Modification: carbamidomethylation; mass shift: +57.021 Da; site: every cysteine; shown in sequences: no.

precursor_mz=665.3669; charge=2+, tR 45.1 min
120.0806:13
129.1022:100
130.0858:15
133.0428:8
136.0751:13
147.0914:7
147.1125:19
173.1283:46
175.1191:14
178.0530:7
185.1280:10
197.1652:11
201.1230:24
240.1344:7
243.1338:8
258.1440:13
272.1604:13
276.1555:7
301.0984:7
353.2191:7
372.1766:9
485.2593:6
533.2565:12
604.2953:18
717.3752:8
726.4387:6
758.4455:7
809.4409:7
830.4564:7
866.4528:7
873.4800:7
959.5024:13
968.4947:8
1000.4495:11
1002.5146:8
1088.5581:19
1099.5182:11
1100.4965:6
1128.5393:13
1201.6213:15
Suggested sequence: KLEELIAEQEK (0.99)
Calculated monoisotopic mass: 1328.7187 Da | Mass error: +0.4 ppm | Explained intensity: 50% | Bond coverage: 9 of 10 | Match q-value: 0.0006 | Precursor neutral mass: 1328.719 Da | Order not fixed by the main ion series: E8-Q9
Peak assignments: 147.1125: y1, 276.1555: y2, 533.2565: y4, 604.2953: y5, 717.3752: y6, 830.4564: y7, 959.5024: y8, 1088.5581: y9, 1201.6213: y10, 726.4387: b6, 129.1022: y1-H2O, 130.0858: y1-NH3, 258.1440: y2-H2O, 353.2191: b3-H2O, 372.1766: LEE internal, 485.2593: LEEL internal

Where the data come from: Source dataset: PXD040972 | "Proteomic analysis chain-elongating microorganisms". Protease: trypsin. The mass spectrometer used was Q Exactive, with HCD as the fragmentation method.